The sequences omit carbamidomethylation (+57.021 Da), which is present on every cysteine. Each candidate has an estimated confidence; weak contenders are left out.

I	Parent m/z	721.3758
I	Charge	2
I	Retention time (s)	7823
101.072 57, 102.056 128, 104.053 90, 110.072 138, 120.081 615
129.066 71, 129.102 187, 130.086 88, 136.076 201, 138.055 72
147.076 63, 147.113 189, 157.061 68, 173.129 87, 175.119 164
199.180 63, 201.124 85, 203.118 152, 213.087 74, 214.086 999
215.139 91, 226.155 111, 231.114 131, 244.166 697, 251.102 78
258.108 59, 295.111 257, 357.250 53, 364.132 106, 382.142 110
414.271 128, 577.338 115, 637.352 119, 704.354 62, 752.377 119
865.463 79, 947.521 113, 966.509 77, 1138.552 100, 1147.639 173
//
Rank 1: FM(ox)SLEQLYGLPK, probability 99%
PTMs: oxidation on M2; Calculated mass: 1440.7323 Da; Error: +3.3 ppm; Explained intensity: 59%; Cleavages seen: 8 of 11; Taxon: Caenorhabditis elegans; Residues the ladder does not order: F1-M2, E5-L7
Peak assignments:
- y_1, 147.113
- y_2, 244.166
- y_3, 357.250
- y_4, 414.271
- y_5, 577.338
- y_8, 947.521
- y_10, 1147.639
- b_2, 295.111
- b_3, 382.142
- y_1-H2O, 129.102
- y_1-NH3, 130.086
- y_2-H2O, 226.155
- b_2-CH4SO, 231.114
- b_3-H2O, 364.132
- SL-CO internal, 173.129
- SL internal, 201.124
- EQ internal, 258.108
- immonium Q, 101.072
- immonium E, 102.056
- immonium M, 104.053
- immonium F, 120.081
- immonium Y, 136.076
Probable co-eluting peptide: SSEGDTLDAMFLR/2 at m/z 721.34, with y_1 175.119, y_5 637.352, y_6 752.377, y_7 865.463, y_8 966.509, y_10 1138.552

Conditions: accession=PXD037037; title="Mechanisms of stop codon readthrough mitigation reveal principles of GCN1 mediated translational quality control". Organisms in this study: Caenorhabditis elegans and Homo sapiens. The proteins had been digested by trypsin. Instrument used: Q Exactive HF. Fragmentation used: HCD.